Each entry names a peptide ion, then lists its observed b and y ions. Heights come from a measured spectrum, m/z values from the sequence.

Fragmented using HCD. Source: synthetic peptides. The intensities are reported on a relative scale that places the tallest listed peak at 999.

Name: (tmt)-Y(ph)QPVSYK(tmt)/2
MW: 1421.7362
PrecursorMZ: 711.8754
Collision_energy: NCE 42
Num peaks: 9
376.276 749 y1
473.200 999 b1
539.339 300 y2
601.258 779 b2
626.371 619 y3
698.311 140 b3
725.440 100 y4
797.380 210 b4
822.492 539 y5

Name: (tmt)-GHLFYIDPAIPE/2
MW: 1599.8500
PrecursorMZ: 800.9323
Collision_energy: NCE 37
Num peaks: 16
148.060 30 y1
245.113 999 y2
287.192 20 b1
358.197 20 y3
480.779 30 b6++
537.335 300 b3
538.292 480 b7++
586.819 50 b8++
622.337 10 b9++
684.403 370 b4
847.466 320 b5
960.550 160 b6
1075.577 490 b7
1172.630 20 b8
1243.667 110 b9
1356.751 20 b10

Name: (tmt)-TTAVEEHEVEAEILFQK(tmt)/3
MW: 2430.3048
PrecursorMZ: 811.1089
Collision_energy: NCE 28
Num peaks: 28
376.276 210 y1
499.261 220 b7++
503.303 20 b3
504.334 280 y2
563.783 659 b8++
602.371 30 b4
613.317 390 b9++
651.403 529 y3
677.838 500 b10++
713.357 370 b11++
731.414 60 b5
764.487 400 y4
777.878 999 b12++
786.435 30 y11++
834.420 470 b13++
860.456 100 b6
877.571 140 y5
890.962 200 b14++
964.496 40 b15++
965.012 40 y14++
997.515 20 b7
1006.613 90 y6
1028.525 30 b16++
1077.651 90 y7
1126.558 10 b8
1206.693 90 y8
1305.762 50 y9
1434.804 20 y10

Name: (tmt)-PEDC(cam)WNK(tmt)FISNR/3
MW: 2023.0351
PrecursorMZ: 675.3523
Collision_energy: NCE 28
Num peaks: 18
175.119 240 y1
289.162 30 y2
376.194 50 y3
456.266 110 b2
489.278 40 y4
497.306 40 y6++
554.327 30 y7++
571.292 529 b3
636.346 60 y5
647.367 100 y8++
694.855 210 b7++
727.382 999 y9++
731.323 50 b4
768.389 170 b8++
784.896 140 y10++
824.932 190 b9++
868.448 60 b10++
925.469 230 b11++

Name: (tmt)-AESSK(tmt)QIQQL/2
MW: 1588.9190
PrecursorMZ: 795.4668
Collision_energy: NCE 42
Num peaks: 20
132.102 40 y1
260.160 30 y2
301.207 300 b1
388.219 10 y3
430.250 350 b2
481.290 290 b5++
517.282 170 b3
537.329 20 y7++
545.319 999 b6++
601.861 380 b7++
604.314 140 b4
665.890 480 b8++
729.919 120 b9++
961.572 70 b5
986.620 40 y6
1073.652 30 y7
1089.630 90 b6
1160.684 50 y8
1202.714 20 b7
1289.726 30 y9

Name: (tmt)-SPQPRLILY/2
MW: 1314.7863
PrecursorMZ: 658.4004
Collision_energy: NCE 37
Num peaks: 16
182.081 70 y1
295.165 110 y2
317.202 509 b1
398.237 360 b5++
454.779 110 b6++
511.321 280 b7++
542.314 779 b3
567.863 300 b8++
639.366 20 b4
677.434 20 y5
774.487 250 y6
795.467 10 b5
902.546 50 y7
908.552 10 b6
999.599 999 y8
1021.636 50 b7

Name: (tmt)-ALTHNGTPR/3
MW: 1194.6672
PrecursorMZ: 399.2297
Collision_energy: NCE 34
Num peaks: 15
175.119 140 y1
272.172 170 y2
301.207 410 b1
326.703 140 b4++
341.175 130 y6++
373.219 30 y3
383.724 100 b5++
412.235 170 b6++
414.291 669 b2
430.241 440 y4
515.339 999 b3
544.284 749 y5
652.398 30 b4
681.343 50 y6
782.390 30 y7